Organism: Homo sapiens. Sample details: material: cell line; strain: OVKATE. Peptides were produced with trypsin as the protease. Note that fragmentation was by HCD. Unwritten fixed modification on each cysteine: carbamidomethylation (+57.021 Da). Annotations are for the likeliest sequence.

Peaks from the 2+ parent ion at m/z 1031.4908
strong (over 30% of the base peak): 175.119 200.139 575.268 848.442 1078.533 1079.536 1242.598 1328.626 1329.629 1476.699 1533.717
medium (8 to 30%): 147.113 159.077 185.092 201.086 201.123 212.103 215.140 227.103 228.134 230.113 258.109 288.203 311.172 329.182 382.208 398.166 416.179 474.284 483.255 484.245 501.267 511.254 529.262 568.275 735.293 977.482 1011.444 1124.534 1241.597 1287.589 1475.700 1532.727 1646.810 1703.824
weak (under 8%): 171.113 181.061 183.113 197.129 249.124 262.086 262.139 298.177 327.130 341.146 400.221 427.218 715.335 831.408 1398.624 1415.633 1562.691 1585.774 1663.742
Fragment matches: y1 +R 175.119, y2 +I 288.203, y3 +W 474.284, y6 +PNY 848.442, y7 +E 977.482, y8 +T 1078.533, y9 +Y 1241.597, y10 +S 1328.626, y11 +F 1475.700, y12 +G 1532.727, b2 +SA 159.077, b3 +A 230.113, b5 +EG 416.179, b6 +L 529.262, y6-NH3 831.408, b3-H2O 212.103, b4-H2O 341.146, b5-H2O 398.166, b6-H2O 511.254, b7-H2O 568.275, b8-H2O 715.335, a6 501.267, int. GLG 228.134, int. AEG 258.109, y8 13C 1079.536, y9 13C 1242.598, y10 13C 1329.629, y11 13C 1476.699, y12 13C 1533.717
Best match: SAAEGLGFSYTEPNYWIR isolated at M+1
ID confidence: good
PTMs: none
Monoisotopic mass: 2059.9640 Da
Bond coverage: 13 of 17
Species: Homo sapiens
Neutral mass: 2060.967 Da (M+1 peak)